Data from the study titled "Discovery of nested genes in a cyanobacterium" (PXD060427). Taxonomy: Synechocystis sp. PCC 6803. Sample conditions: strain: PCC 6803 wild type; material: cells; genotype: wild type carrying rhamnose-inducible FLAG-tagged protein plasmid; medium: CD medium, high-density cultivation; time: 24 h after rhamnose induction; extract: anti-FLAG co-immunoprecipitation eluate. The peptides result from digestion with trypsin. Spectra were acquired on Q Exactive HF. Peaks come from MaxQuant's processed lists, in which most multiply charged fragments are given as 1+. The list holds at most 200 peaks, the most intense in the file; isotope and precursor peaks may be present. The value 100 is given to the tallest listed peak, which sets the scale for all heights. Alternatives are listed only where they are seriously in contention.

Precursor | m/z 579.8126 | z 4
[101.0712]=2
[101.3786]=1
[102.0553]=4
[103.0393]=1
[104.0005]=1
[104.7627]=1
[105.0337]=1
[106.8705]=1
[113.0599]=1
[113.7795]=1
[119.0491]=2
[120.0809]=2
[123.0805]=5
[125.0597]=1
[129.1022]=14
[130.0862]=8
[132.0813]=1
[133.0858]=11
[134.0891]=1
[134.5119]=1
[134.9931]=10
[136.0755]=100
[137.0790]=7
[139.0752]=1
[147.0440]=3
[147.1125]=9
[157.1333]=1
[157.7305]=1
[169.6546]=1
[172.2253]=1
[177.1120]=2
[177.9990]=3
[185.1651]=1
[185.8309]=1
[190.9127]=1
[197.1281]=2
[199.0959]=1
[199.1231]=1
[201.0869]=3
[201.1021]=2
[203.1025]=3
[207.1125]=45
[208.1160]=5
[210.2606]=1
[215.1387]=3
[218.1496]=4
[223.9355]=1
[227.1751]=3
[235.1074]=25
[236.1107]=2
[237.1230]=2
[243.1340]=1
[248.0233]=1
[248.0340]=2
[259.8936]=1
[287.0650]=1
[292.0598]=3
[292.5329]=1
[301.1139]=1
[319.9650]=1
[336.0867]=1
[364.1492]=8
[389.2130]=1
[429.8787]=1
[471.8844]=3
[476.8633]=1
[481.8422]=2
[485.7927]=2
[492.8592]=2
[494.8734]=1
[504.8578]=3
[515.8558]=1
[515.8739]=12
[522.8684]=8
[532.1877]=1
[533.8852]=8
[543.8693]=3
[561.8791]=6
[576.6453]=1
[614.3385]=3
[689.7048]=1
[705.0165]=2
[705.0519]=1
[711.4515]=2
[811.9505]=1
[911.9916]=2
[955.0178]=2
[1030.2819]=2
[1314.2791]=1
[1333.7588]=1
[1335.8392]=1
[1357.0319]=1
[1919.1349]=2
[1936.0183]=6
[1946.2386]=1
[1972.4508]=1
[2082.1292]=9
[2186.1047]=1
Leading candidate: YAEILADRGELDRIIQAGNAK (good, 90%)
PTMs: none; Elemental formula: C100H166N30O33; Cleavages seen: 6 of 20; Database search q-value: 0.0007; Source protein: Tryptophan--tRNA ligase (trpS, P73655); Location: 294-314; Taxon: Synechocystis sp.; Precursor neutral mass: 2315.221 Da
What each peak is: 101.0712 (immonium Q) | 102.0553 (immonium E) | 129.1022 (y_1-H2O) | 130.0862 (y_1-NH3) | 136.0755 (immonium Y) | 137.0790 (immonium Y isotope) | 147.1125 (y_1) | 201.0869 (internal AE) | 207.1125 (a_2) | 208.1160 (a_2 isotope) | 215.1387 (internal EI-CO) | 218.1496 (y_2) | 227.1751 (internal IL) | 235.1074 (b_2) | 236.1107 (b_2 isotope) | 243.1340 (internal EI) | 364.1492 (b_3) | 389.2130 (y_4) | 485.7927 (y_9++) | 911.9916 (y_17-NH3++) | 2082.1292 (y_19)